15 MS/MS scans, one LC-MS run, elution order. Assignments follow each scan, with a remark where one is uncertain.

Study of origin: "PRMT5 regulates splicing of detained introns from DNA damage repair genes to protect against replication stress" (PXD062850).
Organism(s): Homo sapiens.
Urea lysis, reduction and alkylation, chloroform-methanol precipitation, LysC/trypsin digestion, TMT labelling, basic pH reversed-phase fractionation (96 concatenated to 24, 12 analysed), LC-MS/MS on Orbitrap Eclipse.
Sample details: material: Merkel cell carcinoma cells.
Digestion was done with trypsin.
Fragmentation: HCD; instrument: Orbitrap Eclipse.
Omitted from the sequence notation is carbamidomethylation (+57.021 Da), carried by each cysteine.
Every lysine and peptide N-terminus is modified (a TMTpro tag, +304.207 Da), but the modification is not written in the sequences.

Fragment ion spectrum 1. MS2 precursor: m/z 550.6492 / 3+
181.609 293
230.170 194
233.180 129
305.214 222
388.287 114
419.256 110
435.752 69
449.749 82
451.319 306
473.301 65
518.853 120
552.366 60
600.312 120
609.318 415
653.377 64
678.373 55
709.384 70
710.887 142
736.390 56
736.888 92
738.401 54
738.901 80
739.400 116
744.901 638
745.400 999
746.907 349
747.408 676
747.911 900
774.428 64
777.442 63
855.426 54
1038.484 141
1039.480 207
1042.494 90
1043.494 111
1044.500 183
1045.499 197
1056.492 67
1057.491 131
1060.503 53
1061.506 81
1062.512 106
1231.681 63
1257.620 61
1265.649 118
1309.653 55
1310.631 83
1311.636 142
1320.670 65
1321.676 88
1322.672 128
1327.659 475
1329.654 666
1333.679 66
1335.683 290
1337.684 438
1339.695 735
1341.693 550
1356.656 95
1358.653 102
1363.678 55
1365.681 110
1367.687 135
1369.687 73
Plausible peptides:
* NASTVVVSDK with a sodium ion in place of a proton (+21.982 Da) (unlocalised) (confidence 0.25)
Marked peaks:
451.319	y_1
774.428	y_4
1231.681	y_9
419.256	b_1
678.373	b_4
777.442	b_5
305.214	cleaved tag

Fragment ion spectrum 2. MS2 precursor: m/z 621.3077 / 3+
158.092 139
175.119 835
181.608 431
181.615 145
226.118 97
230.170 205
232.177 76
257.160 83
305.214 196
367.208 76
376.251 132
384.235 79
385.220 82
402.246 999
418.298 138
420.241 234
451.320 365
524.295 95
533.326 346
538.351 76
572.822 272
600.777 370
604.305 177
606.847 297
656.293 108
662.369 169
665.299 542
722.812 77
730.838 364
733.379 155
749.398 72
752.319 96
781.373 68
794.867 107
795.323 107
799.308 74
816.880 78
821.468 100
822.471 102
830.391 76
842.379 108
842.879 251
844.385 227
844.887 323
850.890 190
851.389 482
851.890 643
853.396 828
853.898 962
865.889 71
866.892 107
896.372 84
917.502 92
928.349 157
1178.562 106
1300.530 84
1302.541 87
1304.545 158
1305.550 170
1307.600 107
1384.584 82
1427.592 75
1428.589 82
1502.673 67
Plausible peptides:
* IDESSLTGESDQVR plus a sodium ion in place of a proton (+21.982 Da), site not determined (confidence 0.90)
Protein: Plasma membrane calcium-transporting ATPase 2 (ATP2B2, Q01814)
Marked peaks:
175.119	y_1
402.246	y_3
604.305	y_5
600.777	y_11 2+
665.299	y_12 2+
722.812	y_13 2+
418.298	b_1
533.326	b_2
662.369	b_3
749.398	b_4
158.092	y_1-NH3
257.160	y_2-NH3
384.235	y_3-H2O
385.220	y_3-NH3
795.323	y_7-NH3
896.372	y_8-NH3
656.293	y_12-H2O 2+
1427.592	y_13-NH3
305.214	cleaved tag
1428.589	y_13-NH3 M+1

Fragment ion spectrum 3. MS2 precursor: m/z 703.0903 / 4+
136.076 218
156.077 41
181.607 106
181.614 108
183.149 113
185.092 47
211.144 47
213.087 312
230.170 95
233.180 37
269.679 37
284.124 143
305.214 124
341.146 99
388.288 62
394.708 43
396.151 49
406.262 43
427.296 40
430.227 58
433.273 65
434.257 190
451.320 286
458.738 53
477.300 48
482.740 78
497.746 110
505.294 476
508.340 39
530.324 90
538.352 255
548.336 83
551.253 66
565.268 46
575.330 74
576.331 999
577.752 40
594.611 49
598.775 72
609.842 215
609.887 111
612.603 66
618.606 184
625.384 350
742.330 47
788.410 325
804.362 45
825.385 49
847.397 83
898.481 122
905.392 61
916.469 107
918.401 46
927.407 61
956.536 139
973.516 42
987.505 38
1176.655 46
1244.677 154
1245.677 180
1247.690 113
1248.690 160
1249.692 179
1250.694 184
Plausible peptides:
* EAAPDAGAEPITADSDPAYSSK, carrying a calcium ion in place of two protons (+37.947 Da) at an undetermined site (confidence 0.90)
Protein: Cell cycle and apoptosis regulator protein 2 (CCAR2, Q8N163)
Marked peaks:
451.320	y_1
538.352	y_2
269.679	y_2 2+
625.384	y_3
956.536	y_6
598.775	y_8 2+
742.330	y_11 2+
847.397	y_13 2+
434.257	b_1
505.294	b_2
576.331	b_3
788.410	b_5
916.469	b_7
987.505	b_8
406.262	a_1
477.300	a_2
548.336	a_3
183.149	internal-PI-CO
185.092	internal-PD-CO
211.144	internal-PI
213.087	internal-PD
284.124	internal-APD
341.146	internal-PDAG
136.076	Y immonium
305.214	cleaved tag

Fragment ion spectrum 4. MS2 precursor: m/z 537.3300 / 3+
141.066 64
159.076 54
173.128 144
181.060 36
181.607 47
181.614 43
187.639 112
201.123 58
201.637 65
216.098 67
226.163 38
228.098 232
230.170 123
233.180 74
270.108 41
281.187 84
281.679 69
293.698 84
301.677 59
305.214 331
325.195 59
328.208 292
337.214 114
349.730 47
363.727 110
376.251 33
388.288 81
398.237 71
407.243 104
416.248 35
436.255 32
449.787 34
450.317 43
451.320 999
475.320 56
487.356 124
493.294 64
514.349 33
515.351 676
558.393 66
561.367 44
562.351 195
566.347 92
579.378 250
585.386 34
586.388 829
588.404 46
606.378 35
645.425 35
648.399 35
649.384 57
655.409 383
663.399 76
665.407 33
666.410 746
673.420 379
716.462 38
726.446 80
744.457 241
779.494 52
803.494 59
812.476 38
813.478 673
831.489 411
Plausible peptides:
* PLASASISQK (confidence 0.99)
Cleavages seen: 8 of 9
Protein: Tyrosine-protein phosphatase non-receptor type 23 (PTPN23, Q9H3S7)
Marked peaks:
451.320	y_1
226.163	y_1 2+
579.378	y_2
666.410	y_3
779.494	y_4
515.351	b_2
586.388	b_3
673.420	b_4
744.457	b_5
831.489	b_6
561.367	y_2-H2O
562.351	y_2-NH3
281.679	y_2-NH3 2+
648.399	y_3-H2O
649.384	y_3-NH3
325.195	y_3-NH3 2+
655.409	b_4-H2O
726.446	b_5-H2O
813.478	b_6-H2O
487.356	a_2
558.393	a_3
645.425	a_4
716.462	a_5
803.494	a_6
141.066	internal-AS-H2O
159.076	internal-AS
173.128	internal-SI-CO
201.123	internal-SI
216.098	internal-SQ
305.214	cleaved tag

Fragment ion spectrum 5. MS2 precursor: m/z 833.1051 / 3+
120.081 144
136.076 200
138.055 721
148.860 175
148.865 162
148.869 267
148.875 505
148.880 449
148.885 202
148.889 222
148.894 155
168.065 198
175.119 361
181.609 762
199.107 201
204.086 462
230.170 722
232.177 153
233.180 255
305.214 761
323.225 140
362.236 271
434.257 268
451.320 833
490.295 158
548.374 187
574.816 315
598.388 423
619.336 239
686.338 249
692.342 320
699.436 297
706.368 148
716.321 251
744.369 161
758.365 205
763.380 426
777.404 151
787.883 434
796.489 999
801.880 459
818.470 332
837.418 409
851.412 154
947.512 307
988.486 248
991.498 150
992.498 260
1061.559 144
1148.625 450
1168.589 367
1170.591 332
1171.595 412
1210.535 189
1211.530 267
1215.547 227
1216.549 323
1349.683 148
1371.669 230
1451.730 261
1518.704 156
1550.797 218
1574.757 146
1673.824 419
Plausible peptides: unidentified

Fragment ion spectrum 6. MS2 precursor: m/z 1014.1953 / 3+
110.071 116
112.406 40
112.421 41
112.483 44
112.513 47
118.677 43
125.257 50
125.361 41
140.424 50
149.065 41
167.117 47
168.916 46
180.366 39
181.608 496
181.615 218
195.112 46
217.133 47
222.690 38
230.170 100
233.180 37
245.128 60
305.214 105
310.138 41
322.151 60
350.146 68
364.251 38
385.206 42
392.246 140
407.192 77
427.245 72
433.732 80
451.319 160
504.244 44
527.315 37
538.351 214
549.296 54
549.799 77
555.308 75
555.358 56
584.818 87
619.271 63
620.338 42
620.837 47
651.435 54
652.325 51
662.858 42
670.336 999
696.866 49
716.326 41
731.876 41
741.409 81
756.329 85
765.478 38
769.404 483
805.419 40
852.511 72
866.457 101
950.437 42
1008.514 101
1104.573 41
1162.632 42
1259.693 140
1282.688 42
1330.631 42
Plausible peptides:
* LHAGSTPEAATSSMLPTSEDTLSK isolated at M+1 (confidence 0.80)
Marked peaks:
451.319	y_1
538.351	y_2
651.435	y_3
555.358	b_2
549.296	b_8 2+
584.818	b_9 2+
620.338	b_10 2+
427.245	b_6-H2O 2+
110.071	H immonium
305.214	cleaved tag
549.799	b_8 2+ M+1
620.837	b_10 2+ M+1

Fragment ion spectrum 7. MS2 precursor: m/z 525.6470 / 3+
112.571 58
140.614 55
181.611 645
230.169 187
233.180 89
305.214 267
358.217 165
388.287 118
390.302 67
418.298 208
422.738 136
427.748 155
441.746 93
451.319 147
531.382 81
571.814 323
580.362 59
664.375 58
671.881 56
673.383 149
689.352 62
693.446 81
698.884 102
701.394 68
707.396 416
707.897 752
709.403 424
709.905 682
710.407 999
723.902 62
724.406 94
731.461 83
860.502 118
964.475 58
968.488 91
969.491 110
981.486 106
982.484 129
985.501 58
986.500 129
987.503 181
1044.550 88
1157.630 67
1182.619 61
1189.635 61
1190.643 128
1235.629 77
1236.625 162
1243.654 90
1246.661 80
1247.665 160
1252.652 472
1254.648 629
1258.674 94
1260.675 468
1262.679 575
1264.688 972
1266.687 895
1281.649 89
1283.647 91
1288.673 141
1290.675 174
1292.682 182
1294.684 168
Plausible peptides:
* LLAEEIEK plus a sodium ion in place of a proton (+21.982 Da), site not determined (confidence 0.40)
Marked peaks:
451.319	y_1
580.362	y_2
693.446	y_3
422.738	y_4 2+
1044.550	y_6
1157.630	y_7
418.298	b_1
531.382	b_2
731.461	b_4
390.302	a_1
305.214	cleaved tag

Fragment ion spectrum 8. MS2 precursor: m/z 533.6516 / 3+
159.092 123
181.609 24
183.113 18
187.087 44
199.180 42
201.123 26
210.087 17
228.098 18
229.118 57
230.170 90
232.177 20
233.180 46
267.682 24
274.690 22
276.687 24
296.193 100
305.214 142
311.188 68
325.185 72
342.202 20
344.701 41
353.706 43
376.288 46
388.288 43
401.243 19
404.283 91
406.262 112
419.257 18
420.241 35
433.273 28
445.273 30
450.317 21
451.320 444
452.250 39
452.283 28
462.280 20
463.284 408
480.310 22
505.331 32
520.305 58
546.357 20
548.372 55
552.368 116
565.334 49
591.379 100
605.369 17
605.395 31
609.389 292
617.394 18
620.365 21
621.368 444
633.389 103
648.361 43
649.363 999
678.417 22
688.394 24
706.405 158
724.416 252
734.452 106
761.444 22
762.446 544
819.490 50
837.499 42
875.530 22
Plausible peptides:
* TGWLLDGTK (confidence 0.99)
Cleavages seen: 8 of 8
Protein: Peptidyl-prolyl cis-trans isomerase FKBP4 (FKBP4, Q02790)
Marked peaks:
451.320	y_1
552.368	y_2
276.687	y_2 2+
609.389	y_3
724.416	y_4
837.499	y_5
419.257	y_5 2+
406.262	b_1
463.284	b_2
649.363	b_3
762.446	b_4
875.530	b_5
267.682	y_2-H2O 2+
591.379	y_3-H2O
296.193	y_3-H2O 2+
706.405	y_4-H2O
353.706	y_4-H2O 2+
819.490	y_5-H2O
445.273	b_2-H2O
621.368	a_3
734.452	a_4
201.123	internal-LD-CO
229.118	internal-LD
342.202	internal-LLD
159.092	W immonium
305.214	cleaved tag

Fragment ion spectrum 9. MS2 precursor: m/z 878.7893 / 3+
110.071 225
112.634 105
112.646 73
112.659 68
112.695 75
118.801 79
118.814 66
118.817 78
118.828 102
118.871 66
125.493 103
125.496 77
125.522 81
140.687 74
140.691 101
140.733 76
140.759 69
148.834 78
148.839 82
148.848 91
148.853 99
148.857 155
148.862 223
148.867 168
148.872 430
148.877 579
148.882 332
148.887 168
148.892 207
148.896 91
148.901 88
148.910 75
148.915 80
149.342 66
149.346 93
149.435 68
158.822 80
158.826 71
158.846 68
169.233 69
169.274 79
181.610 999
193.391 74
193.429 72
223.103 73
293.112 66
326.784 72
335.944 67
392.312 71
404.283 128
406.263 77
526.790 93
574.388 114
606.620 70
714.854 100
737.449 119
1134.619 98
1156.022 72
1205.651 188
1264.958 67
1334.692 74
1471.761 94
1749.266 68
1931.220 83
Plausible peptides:
* VVAYHCQHEAYEEALAVLAR isolated at M+1 (confidence 0.90)
Cleavages seen: 7 of 19
Protein: Vacuolar protein sorting-associated protein 18 homolog (VPS18, Q9P253)
Marked peaks:
1134.619	y_10
1205.651	y_11
1334.692	y_12
1471.761	y_13
404.283	b_1
574.388	b_3
737.449	b_4
714.854	b_9 2+
110.071	H immonium

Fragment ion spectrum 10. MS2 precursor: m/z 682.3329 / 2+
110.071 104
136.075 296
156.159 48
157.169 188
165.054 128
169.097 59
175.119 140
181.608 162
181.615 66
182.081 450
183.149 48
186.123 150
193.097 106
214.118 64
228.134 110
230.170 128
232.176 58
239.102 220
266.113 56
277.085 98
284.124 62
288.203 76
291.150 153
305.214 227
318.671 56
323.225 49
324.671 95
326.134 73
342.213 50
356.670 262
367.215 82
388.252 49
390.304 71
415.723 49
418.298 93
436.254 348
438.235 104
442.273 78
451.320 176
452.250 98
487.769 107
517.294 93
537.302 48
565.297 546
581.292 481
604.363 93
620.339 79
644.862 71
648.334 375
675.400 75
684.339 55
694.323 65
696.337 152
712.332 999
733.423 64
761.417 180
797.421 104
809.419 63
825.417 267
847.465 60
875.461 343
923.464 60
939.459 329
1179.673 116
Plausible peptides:
* MEM(ox)INVSGY (confidence 0.65)
* M(ox)EMINVSGY (confidence 0.35)
Protein: Lon protease homolog, mitochondrial (LONP1, P36776)
Marked peaks, assuming the first:
182.081	y_1
239.102	y_2
326.134	y_3
436.254	b_1
565.297	b_2
712.332	b_3
825.417	b_4
939.459	b_5
648.334	b_3-CH4SO
694.323	b_3-H2O
761.417	b_4-CH4SO
875.461	b_5-CH4SO
537.302	a_2
684.339	a_3
797.421	a_4
136.075	Y immonium
305.214	cleaved tag

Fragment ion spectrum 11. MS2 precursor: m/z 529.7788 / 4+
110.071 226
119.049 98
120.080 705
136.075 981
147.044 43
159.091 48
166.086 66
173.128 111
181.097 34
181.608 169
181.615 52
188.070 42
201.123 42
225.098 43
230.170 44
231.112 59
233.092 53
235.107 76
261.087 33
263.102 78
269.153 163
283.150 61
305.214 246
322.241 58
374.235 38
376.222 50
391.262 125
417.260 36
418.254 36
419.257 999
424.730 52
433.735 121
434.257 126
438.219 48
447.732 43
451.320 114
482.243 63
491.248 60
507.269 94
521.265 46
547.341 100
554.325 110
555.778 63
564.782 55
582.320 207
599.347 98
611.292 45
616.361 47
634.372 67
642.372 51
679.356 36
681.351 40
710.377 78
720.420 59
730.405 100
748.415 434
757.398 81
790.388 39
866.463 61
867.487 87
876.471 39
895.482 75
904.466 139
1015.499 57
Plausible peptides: no reliable match

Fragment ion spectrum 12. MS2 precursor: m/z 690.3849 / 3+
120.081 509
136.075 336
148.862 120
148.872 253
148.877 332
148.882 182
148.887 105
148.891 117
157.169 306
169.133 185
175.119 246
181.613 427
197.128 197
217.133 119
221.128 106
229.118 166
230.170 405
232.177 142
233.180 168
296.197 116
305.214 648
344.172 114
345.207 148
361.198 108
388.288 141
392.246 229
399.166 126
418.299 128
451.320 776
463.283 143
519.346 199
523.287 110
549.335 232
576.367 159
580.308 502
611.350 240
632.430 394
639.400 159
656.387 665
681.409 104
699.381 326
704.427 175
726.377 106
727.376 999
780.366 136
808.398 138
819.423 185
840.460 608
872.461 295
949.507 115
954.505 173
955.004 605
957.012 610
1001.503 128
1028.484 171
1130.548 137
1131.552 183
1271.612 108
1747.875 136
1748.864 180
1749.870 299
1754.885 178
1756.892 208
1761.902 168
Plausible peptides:
* SALQILFSEDSTK plus a sodium ion in place of a proton (+21.982 Da), site not determined (confidence 0.40)
Marked peaks:
451.320	y_1
639.400	y_3
392.246	b_1
463.283	b_2
576.367	b_3
704.427	b_4
120.081	F immonium
305.214	cleaved tag

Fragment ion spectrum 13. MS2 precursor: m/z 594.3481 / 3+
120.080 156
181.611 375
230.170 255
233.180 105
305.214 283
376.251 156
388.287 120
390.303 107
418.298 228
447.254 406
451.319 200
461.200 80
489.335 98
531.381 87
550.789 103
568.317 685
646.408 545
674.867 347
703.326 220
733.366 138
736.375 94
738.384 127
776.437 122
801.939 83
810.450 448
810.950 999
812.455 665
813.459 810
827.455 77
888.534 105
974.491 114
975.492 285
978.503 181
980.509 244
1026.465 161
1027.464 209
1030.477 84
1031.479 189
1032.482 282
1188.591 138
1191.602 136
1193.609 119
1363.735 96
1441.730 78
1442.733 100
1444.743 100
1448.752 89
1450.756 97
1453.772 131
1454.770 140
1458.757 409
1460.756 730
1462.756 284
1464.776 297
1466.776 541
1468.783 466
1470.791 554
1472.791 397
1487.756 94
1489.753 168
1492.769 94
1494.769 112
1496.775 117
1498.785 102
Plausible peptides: none found

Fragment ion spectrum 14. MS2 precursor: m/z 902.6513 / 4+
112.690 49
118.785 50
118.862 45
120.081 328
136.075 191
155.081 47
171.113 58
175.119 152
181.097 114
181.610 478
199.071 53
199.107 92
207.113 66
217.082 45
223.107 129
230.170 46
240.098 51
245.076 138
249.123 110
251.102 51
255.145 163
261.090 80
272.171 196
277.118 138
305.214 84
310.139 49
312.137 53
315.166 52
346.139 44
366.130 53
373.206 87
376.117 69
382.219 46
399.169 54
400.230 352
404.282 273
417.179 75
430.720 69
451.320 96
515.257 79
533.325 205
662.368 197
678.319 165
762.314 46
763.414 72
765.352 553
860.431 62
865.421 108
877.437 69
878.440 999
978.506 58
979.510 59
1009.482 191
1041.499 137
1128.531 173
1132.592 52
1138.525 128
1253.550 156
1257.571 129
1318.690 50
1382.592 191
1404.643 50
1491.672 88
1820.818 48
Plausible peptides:
* VEETDMEDEFEQPTMSFESYLSYDQPR isolated at M+1 (confidence 0.98)
Cleavages seen: 21 of 26
Protein: Elongin-A (ELOA, Q14241)
Marked peaks:
175.119	y_1
272.171	y_2
400.230	y_3
515.257	y_4
678.319	y_5
765.352	y_6
1041.499	y_8
1128.531	y_9
1257.571	y_10
1404.643	y_11
1491.672	y_12
1820.818	y_15
404.282	b_1
533.325	b_2
662.368	b_3
763.414	b_4
878.440	b_5
1009.482	b_6
1138.525	b_7
1253.550	b_8
1382.592	b_9
255.145	y_2-NH3
382.219	y_3-H2O
430.720	y_7-H2O 2+
860.431	b_5-H2O
171.113	internal-PT-CO
181.097	internal-PT-H2O
199.071	internal-TD-H2O
199.107	internal-PT
217.082	internal-TD
223.107	internal-SY-CO
245.076	internal-ED
249.123	internal-EF-CO
251.102	internal-SY
261.090	internal-ME
277.118	internal-EF
366.130	internal-SYD
376.117	internal-DME
417.179	internal-PTMS
120.081	F immonium
136.075	Y immonium
305.214	cleaved tag

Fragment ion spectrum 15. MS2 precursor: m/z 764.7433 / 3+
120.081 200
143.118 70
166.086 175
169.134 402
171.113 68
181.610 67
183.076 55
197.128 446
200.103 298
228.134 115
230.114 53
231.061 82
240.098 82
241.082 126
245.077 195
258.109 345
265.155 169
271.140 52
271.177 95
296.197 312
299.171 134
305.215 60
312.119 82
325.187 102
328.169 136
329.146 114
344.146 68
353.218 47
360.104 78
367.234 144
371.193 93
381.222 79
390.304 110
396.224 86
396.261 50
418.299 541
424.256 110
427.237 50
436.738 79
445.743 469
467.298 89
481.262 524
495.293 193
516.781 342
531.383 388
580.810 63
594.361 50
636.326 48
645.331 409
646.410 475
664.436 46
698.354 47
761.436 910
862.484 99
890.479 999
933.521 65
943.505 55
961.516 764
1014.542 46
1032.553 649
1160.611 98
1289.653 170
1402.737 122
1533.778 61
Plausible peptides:
* ILDDEAAQELMPVVAGAVF (confidence 0.99)
Cleavages seen: 13 of 18
Protein: Nuclear pore complex protein Nup205 (NUP205, Q92621)
Marked peaks:
166.086	y_1
265.155	y_2
418.299	b_1
531.383	b_2
646.410	b_3
761.436	b_4
890.479	b_5
961.516	b_6
1032.553	b_7
1160.611	b_8
1289.653	b_9
1402.737	b_10
1533.778	b_11
943.505	b_6-H2O
1014.542	b_7-H2O
390.304	a_1
862.484	a_5
933.521	a_6
143.118	internal-VA-CO
169.134	internal-PV-CO
171.113	internal-VA
197.128	internal-PV
200.103	internal-AQ
228.134	internal-VAG
230.114	internal-QE-CO
231.061	internal-DD
240.098	internal-QE-H2O
245.077	internal-DE
258.109	internal-QE
271.140	internal-AAQ
296.197	internal-PVV
299.171	internal-VAGA
328.169	internal-MPV
329.146	internal-AQE
344.146	internal-LDD
360.104	internal-DDE
367.234	internal-PVVA
371.193	internal-QEL
424.256	internal-PVVAG
427.237	internal-MPVV
495.293	internal-PVVAGA
120.081	F immonium
305.215	cleaved tag